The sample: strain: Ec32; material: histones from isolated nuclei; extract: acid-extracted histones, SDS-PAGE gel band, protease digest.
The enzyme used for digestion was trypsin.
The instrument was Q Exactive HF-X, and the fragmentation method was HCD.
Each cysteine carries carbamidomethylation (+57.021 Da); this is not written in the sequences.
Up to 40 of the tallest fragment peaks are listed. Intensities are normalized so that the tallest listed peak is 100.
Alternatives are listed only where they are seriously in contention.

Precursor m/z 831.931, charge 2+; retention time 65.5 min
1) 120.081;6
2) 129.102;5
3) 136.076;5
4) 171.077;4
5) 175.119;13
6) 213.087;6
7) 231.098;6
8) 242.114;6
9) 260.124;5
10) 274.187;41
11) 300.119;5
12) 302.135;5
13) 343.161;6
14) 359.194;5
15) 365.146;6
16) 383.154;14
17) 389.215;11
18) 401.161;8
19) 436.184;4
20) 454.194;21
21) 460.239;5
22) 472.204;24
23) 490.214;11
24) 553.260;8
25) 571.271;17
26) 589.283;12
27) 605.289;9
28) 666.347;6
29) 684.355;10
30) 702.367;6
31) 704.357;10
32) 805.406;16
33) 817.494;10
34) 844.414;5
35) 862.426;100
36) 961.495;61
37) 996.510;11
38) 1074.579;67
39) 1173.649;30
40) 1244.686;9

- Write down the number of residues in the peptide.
  Its length is 16 residues.

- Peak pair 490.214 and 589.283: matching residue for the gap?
  The observed gap, 99.069, agrees with the residue mass of valine (V), 99.068.

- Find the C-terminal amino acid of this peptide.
  Arginine [R].

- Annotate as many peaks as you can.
  175.119: y1 +R, 274.187: y2 +V, 389.215: y3 +D, 605.289: y5 +TD, 704.357: y6 +V, 805.406: y7 +T, 862.426: y8 +G, 961.495: y9 +V, 1074.579: y10 +L, 1173.649: y11 +V, 1244.686: y12 +A, 231.098: b2 +ET, 490.214: b5 +STA, 589.283: b6 +V, 702.367: b7 +L, 844.414: y8-H2O, 213.087: b2-H2O, 300.119: b3-H2O, 472.204: b5-H2O, 571.271: b6-H2O, 684.355: b7-H2O, 242.114: internal STA-H2O, 260.124: internal STA, 359.194: internal STAV

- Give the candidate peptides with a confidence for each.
  ETSTAVLVGTVTDDVR
Match probability: 99%

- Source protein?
  Cytoplasmic ribosomal protein L18 (Esi_0017_0105, D7FML2), residues 76 to 91.